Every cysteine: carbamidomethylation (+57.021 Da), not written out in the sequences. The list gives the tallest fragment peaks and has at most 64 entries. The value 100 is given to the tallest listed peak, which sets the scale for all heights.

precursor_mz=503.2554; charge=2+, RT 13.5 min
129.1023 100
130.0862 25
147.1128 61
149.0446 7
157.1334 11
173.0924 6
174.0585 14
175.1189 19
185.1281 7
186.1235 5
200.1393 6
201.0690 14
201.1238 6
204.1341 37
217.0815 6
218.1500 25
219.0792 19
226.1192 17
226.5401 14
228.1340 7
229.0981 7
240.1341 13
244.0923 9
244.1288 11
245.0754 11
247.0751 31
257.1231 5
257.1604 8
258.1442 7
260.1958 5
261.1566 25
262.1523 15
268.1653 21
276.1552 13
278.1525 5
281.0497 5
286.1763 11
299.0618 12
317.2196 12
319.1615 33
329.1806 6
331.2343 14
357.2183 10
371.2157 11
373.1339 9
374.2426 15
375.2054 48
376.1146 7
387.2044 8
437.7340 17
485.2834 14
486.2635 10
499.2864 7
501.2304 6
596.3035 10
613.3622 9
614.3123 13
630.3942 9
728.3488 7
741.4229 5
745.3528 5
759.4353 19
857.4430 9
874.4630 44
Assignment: MDEQKINK, 99%
PTMs: none; Chemical formula: C41H72N12O15S; Theoretical neutral mass: 1004.4961 Da; Mass error: +0.2 ppm; Share of listed intensity explained: 46%; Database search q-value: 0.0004; Measured neutral mass: 1004.496 Da
Annotation: 129.1023 -> y1-H2O; 130.0862 -> y1-NH3; 147.1128 -> y1; 219.0792 -> a2; 244.1288 -> y2-NH3; 247.0751 -> b2; 261.1566 -> y2; 357.2183 -> y3-NH3; 371.2157 -> y6-H2O++; 373.1339 -> DEQ internal; 374.2426 -> y3; 376.1146 -> b3; 437.7340 -> y7++; 499.2864 -> EQKI internal; 501.2304 -> DEQK internal; 613.3622 -> y5-NH3; 630.3942 -> y5; 741.4229 -> y6-H2O; 745.3528 -> b6; 759.4353 -> y6; 857.4430 -> y7-NH3; 874.4630 -> y7

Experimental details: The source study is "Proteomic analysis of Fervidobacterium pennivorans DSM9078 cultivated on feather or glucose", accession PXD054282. The sample was sourced from Fervidobacterium pennivorans DSM 9078. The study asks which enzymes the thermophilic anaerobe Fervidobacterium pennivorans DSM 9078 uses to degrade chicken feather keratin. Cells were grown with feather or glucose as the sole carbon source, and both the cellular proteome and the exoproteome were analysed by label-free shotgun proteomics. Conditions of this sample: strain: DSM 9078; genome: CP003260. Cleavage enzyme: trypsin. Measurements were performed with Orbitrap Exploris 480 as the instrument.